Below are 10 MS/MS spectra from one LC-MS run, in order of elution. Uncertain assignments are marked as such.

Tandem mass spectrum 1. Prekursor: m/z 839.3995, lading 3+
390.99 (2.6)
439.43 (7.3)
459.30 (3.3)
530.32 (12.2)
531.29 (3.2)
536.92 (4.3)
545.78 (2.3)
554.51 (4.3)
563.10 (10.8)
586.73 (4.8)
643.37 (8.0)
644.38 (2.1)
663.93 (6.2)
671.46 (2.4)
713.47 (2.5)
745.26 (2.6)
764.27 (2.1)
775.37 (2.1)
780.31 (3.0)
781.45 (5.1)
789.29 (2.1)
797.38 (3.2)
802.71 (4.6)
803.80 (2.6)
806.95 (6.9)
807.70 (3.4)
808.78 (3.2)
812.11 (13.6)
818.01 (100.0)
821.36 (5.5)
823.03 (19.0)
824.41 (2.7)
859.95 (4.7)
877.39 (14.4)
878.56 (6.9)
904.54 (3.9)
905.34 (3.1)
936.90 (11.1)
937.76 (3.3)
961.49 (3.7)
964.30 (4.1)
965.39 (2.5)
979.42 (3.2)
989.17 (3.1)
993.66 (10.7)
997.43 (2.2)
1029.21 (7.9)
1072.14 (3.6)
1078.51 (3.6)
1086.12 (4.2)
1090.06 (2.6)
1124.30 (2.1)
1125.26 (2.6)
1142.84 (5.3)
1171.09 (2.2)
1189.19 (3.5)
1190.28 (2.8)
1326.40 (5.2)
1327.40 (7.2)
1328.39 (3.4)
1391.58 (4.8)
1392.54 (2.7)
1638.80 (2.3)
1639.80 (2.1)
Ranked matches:
* QMEK[TMT6plex]DETVSDC[Carbamidomethyl]SPHIANIGR (confidence 0.90)
Chemical formula: C100[13C]4H171N30[15N]O37S2
Error: -9.2 ppm
Identified fragments:
459.30,y4
530.32,y5
643.37,y6
780.31,y7
877.39,y8
563.10,y10(2+)
663.93,y12(2+)
713.47,y13(2+)
993.66,b15(2+)
812.11,b12-17(2+)
531.29,y5 isotope
644.38,y6 isotope
878.56,y8 isotope

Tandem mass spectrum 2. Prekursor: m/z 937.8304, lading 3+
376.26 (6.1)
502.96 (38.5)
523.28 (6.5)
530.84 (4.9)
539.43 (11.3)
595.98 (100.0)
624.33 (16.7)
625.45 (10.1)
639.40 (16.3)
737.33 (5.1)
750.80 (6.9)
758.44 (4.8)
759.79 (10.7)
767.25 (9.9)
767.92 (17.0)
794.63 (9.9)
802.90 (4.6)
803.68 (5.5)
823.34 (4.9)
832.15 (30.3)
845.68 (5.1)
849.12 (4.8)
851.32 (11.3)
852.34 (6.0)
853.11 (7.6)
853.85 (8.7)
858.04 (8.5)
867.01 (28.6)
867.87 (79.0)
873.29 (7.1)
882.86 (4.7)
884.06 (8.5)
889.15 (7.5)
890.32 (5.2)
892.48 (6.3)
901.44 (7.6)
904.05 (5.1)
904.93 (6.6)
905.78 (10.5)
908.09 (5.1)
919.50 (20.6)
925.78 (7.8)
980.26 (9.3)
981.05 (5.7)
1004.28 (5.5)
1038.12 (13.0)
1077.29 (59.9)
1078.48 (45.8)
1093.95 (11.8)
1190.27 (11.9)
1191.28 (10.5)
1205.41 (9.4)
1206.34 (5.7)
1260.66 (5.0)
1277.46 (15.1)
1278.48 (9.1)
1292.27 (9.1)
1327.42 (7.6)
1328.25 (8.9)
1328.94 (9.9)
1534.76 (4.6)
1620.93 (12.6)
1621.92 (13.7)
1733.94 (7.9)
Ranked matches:
* [TMT6plex]-SK[TMT6plex]SQDADSPGSSGAPENLTFK[TMT6plex] as its M+1 isotope (confidence 0.65)
* [TMT6plex]-SK[TMT6plex]SQDADSPGSSGAPEN[Deamidated]LTFK[TMT6plex] (confidence 0.30)
Identified fragments under the best match:
376.26,y1
523.28,y2
624.33,y3
737.33,y4
851.32,y5
1077.29,y7
539.43,y7(2+)
1205.41,y9
767.25,y13(2+)
904.05,y16(2+)
1004.28,b5
502.96,b5(2+)
1190.27,b7
595.98,b7(2+)
1277.46,b8
639.40,b8(2+)
759.79,b11(2+)
1733.94,b14
867.87,b14(2+)
1093.95,b18(2+)
758.44,y13-18(2+)
750.80,b11-18(2+)
794.63,b12-18(2+) or b12-17(2+)
832.15,y20(3+) or b13(2+)
980.26,y6 or b16(2+)
852.34,y5 isotope
1078.48,y7 isotope
1191.28,b7 isotope
1206.34,y9 isotope
1278.48,b8 isotope

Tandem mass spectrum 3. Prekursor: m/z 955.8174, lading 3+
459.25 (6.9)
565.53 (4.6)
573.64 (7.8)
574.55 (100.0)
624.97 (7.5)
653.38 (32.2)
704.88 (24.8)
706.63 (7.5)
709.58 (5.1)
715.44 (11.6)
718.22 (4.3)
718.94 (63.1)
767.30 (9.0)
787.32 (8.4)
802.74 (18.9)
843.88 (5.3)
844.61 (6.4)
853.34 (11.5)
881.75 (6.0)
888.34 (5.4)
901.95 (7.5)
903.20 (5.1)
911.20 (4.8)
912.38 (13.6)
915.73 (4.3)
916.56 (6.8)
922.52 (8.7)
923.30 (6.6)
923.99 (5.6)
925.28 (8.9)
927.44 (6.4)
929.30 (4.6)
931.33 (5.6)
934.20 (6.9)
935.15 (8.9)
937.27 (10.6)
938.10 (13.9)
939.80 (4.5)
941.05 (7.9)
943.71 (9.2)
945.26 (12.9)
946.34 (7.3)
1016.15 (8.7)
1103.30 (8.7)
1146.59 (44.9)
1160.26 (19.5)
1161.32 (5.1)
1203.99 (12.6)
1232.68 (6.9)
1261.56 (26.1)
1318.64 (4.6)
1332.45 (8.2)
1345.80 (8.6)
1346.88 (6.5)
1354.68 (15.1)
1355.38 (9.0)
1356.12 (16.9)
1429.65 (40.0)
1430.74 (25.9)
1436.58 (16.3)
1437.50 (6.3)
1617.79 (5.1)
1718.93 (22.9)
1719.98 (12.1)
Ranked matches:
* [TMT6plex]-NN[Deamidated]DK[TMT6plex]TDTGMPATGSAGTQEELLR (confidence 0.70)
* [TMT6plex]-N[Deamidated]NDK[TMT6plex]TDTGMPATGSAGTQEELLR (confidence 0.25)
Identified fragments under the best match:
787.32,y6
888.34,y7
945.26,y8
1103.30,y10
1332.45,y13
1429.65,y14
715.44,y14(2+)
1617.79,y16
1718.93,y17
1146.59,y20(2+)
1203.99,y21(2+)
459.25,b2
931.33,b4
574.55,b6(2+)
624.97,b7(2+)
653.38,b8(2+)
1436.58,b9
718.94,b9(2+)
767.30,b10(2+)
802.74,b11(2+)
853.34,b12(2+)
881.75,b13(2+)
925.28,b14(2+)
927.44,y8-18
916.56,b14-18(2+)
1261.56,y12 or y22(2+)
946.34,y8 isotope
1430.74,y14 isotope
1437.50,b9 isotope
1719.98,y17 isotope

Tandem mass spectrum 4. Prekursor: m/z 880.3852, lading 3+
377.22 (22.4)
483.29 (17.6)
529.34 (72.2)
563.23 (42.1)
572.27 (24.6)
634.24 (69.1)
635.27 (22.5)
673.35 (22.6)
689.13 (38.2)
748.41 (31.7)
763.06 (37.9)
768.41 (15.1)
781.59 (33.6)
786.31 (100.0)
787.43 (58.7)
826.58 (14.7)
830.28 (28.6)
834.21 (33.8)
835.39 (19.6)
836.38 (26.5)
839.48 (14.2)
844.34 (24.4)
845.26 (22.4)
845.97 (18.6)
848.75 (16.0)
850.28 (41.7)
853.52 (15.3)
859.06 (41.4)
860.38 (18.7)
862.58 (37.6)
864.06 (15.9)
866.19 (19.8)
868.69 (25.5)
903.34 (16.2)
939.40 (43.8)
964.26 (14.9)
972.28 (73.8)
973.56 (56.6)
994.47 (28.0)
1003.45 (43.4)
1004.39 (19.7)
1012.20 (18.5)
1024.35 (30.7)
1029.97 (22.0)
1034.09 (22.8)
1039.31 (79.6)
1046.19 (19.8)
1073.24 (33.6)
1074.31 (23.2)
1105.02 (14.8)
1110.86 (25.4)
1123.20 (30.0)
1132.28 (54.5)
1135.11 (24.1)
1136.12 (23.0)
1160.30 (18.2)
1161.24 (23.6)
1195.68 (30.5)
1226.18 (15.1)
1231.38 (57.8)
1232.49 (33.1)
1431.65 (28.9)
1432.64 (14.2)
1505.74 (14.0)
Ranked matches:
* [TMT6plex]-DNLTLWTSDTQGDEAEAGEGGEN[Deamidated] (confidence 0.80)
* other (confidence 0.20)
Identified fragments:
377.22,y4
563.23,y6
634.24,y7
763.06,y8
834.21,y9
1135.11,y12
572.27,b3
673.35,b4
786.31,b5
972.28,b6
1073.24,b7
781.59,b12(2+)
903.34,b14(2+)
939.40,b15(2+)
1003.45,b16(2+)
1039.31,b17(2+)
1132.28,b19(2+)
768.41,b5-18
994.47,b16-18(2+)
1029.97,b17-18(2+)
1160.30,b20(2+) or b8
635.27,y7 isotope
787.43,b5 isotope
835.39,y9 isotope
1074.31,b7 isotope

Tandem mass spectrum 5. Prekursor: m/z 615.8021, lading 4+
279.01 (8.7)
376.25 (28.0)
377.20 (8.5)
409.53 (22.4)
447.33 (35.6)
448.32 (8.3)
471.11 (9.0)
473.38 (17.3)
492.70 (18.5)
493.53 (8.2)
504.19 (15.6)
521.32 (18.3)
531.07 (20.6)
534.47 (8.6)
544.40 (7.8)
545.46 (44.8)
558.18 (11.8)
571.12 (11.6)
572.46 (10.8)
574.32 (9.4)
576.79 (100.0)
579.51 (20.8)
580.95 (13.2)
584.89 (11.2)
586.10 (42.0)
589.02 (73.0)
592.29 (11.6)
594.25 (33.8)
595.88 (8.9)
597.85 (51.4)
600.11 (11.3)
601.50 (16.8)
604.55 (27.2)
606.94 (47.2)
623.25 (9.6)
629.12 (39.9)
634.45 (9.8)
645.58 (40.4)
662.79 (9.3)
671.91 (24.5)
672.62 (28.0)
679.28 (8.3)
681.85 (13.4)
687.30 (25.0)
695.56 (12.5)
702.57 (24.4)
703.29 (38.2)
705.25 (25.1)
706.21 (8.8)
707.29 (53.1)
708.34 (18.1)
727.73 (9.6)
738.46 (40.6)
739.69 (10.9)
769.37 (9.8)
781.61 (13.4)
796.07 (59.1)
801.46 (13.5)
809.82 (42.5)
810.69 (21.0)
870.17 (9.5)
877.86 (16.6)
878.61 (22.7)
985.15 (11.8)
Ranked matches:
* [TMT6plex]-FSGWYDADLSPAGHEEAK[TMT6plex] plus a sodium ion in place of a proton (+21.982 Da), site not determined (confidence 0.90)
Identified fragments:
376.25,y1
447.33,y2
545.46,y8(2+)
589.02,y9(2+)
645.58,y10(2+)
703.29,y11(2+)
738.46,y12(2+)
796.07,y13(2+)
521.32,b3
707.29,b4
448.32,y2 isotope
708.34,b4 isotope

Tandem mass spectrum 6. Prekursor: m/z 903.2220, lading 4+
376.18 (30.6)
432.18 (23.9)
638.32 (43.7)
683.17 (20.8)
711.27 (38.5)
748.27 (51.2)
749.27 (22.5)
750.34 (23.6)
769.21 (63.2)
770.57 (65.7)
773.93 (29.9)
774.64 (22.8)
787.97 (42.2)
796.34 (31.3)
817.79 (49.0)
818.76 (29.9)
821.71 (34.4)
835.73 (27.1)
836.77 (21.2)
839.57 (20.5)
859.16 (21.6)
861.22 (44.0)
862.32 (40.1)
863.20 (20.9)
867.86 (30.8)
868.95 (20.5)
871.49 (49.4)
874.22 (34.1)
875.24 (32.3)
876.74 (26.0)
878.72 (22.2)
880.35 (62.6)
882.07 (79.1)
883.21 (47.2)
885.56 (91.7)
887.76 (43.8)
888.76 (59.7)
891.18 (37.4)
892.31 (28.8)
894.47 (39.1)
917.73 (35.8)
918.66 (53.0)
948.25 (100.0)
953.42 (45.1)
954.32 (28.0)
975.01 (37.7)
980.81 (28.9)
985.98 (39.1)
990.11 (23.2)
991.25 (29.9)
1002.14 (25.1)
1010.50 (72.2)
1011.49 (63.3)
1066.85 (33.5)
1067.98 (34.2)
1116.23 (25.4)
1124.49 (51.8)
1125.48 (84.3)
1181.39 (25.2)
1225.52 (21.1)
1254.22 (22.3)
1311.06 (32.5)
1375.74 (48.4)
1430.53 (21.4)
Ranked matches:
* [TMT6plex]-IYQN[Deamidated]IQDGSLDLNAAESGVQHK[TMT6plex]PSAPQGGR (confidence 0.65)
* [TMT6plex]-IYQ[Deamidated]NIQDGSLDLNAAESGVQHK[TMT6plex]PSAPQGGR (confidence 0.10)
* [TMT6plex]-IYQNIQ[Deamidated]DGSLDLNAAESGVQHK[TMT6plex]PSAPQGGR (confidence 0.10)
Identified fragments under the best match:
769.21,y8
774.64,y13(2+)
953.42,y17(2+)
1010.50,y18(2+)
1124.49,y20(2+)
750.34,y20(3+)
1181.39,y21(2+)
787.97,y21(3+)
1311.06,y24(2+)

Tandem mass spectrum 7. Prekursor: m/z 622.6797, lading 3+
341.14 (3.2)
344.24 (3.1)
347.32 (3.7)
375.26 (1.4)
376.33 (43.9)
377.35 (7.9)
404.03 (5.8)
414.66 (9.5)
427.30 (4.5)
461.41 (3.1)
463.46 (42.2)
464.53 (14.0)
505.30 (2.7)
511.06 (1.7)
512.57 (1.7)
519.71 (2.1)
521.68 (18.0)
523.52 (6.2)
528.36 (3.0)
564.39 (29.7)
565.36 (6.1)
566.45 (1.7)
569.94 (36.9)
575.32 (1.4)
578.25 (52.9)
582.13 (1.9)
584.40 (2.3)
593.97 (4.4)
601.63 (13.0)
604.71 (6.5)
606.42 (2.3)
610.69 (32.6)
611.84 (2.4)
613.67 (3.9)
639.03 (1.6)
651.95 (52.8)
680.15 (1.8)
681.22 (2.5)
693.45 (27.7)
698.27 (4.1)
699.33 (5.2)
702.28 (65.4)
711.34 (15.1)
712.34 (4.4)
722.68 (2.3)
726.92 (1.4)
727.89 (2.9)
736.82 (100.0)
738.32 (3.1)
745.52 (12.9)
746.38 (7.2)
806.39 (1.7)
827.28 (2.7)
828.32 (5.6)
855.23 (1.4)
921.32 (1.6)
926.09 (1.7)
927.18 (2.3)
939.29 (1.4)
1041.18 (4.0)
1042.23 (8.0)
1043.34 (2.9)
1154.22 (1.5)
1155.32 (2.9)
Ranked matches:
* [TMT6plex]-GN[Deamidated]PTVEVDLFTSK[TMT6plex] (confidence 0.95)
Chemical formula: C78[13C]8H138N16[15N]2O27
Error: -0.8 ppm
Identified fragments:
376.33,y1
463.46,y2
564.39,y3
711.34,y4
519.71,y7(2+)
584.40,y8(2+)
699.33,b5
828.32,b6
414.66,b6(2+)
521.68,b8(2+)
578.25,b9(2+)
651.95,b10(2+)
702.28,b11(2+)
736.82,b12-18(2+)
693.45,b11-18(2+) or y4-18
377.35,y1 isotope
565.36,y3 isotope
712.34,y4 isotope

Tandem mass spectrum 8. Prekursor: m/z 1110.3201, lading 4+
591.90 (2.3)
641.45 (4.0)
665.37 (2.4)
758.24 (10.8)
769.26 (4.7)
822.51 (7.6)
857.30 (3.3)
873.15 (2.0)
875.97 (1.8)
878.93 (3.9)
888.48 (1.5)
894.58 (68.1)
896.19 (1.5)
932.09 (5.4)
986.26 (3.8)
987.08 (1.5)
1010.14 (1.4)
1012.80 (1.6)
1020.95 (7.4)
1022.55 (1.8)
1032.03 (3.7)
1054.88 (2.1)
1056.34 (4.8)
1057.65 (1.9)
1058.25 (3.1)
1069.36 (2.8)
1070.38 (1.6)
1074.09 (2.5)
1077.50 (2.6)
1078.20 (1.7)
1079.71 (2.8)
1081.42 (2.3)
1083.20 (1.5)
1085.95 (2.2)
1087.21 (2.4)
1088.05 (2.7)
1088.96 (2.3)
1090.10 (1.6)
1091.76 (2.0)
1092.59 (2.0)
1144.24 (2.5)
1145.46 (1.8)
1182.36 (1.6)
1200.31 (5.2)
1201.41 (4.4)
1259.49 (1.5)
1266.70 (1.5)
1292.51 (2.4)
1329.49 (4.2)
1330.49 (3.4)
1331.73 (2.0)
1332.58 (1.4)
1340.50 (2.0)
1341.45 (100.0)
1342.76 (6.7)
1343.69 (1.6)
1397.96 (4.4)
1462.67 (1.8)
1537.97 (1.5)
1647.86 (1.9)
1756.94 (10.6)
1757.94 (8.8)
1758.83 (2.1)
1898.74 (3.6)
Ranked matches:
* [TMT6plex]-VGAN[Deamidated]GEVETLEQGELPPQEDPSWQK[TMT6plex]DPDYQPPAK[TMT6plex] as its M+1 isotope (confidence 0.90)
Chemical formula: C188[13C]12H305N44[15N]3O66
Identified fragments:
641.45,y4
769.26,y5
1292.51,y18(2+)
1341.45,y19(2+)
894.58,y19(3+)
758.24,b6
857.30,b7
986.26,b8
1087.21,b9
1200.31,b10
1329.49,b11
1756.94,b15
1898.74,b30(2+)
1069.36,b9-18
987.08,b8 isotope
1070.38,b9-18 isotope
1330.49,b11 isotope
1757.94,b15 isotope

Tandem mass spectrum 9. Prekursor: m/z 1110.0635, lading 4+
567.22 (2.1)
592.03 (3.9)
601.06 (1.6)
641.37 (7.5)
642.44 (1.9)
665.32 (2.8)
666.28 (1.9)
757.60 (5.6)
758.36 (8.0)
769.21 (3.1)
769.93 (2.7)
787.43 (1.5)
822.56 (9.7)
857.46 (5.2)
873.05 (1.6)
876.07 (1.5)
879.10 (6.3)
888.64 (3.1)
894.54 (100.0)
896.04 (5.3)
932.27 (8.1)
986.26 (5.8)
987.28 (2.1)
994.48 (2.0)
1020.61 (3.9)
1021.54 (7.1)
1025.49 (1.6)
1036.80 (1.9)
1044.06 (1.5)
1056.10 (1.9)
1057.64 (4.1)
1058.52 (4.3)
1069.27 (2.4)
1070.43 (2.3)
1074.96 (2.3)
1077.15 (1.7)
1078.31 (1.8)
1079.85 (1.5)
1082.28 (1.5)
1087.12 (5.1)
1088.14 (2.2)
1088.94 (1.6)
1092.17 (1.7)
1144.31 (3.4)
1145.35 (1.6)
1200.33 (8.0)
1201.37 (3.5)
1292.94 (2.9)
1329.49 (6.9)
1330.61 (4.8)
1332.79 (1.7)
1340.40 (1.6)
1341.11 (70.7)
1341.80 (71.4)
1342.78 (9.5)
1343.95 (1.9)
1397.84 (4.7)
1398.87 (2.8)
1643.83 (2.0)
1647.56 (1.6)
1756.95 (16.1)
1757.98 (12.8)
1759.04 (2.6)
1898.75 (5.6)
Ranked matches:
* [TMT6plex]-VGAN[Deamidated]GEVETLEQGELPPQEDPSWQK[TMT6plex]DPDYQPPAK[TMT6plex] (confidence 0.90)
Chemical formula: C188[13C]12H305N44[15N]3O66
Error: -0.4 ppm
Identified fragments:
641.37,y4
769.21,y5
1144.31,y8
1341.11,y19(2+)
894.54,y19(3+)
1397.84,y20(2+)
758.36,b6
857.46,b7
986.26,b8
1200.33,b10
1329.49,b11
1643.83,b14
822.56,b14(2+)
1756.95,b15
1898.75,b30(2+)
1069.27,b9-18
932.27,y6 or y20(3+)
642.44,y4 isotope
987.28,b8 isotope
1145.35,y8 isotope
1330.61,b11 isotope
1757.98,b15 isotope

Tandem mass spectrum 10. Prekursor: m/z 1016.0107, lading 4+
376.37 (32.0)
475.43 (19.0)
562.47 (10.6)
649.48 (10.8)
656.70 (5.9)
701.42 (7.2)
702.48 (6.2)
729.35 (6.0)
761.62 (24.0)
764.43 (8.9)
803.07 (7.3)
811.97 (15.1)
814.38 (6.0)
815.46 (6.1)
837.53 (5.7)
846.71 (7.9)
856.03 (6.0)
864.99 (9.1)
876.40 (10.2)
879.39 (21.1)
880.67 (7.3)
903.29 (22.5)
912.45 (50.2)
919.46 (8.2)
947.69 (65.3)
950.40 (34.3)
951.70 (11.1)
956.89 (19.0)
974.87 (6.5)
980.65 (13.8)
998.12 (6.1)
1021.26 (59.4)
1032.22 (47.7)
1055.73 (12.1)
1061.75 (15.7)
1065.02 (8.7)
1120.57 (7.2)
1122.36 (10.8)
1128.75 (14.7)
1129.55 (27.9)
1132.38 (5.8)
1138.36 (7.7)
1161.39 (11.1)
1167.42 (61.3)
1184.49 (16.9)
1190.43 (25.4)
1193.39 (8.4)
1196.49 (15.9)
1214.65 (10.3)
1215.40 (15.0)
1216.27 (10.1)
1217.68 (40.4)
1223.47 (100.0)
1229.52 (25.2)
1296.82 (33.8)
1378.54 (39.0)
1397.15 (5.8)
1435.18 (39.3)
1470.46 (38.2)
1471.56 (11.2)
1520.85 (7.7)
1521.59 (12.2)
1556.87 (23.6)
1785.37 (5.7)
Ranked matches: unknown

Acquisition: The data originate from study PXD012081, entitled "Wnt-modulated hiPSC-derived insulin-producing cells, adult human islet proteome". The sample derives from Homo sapiens. Experimental condition: run type: fraction series; material: hiPSC-derived pancreatic endocrine cells and adult pancreatic islets (mixed in TMT pool); extract: basic pH reversed-phase peptide fraction. The protease used was trypsin. Recorded with CID fragmentation (instrument: Orbitrap Fusion). Low-resolution MS/MS; allow 0.5 m/z on fragment masses.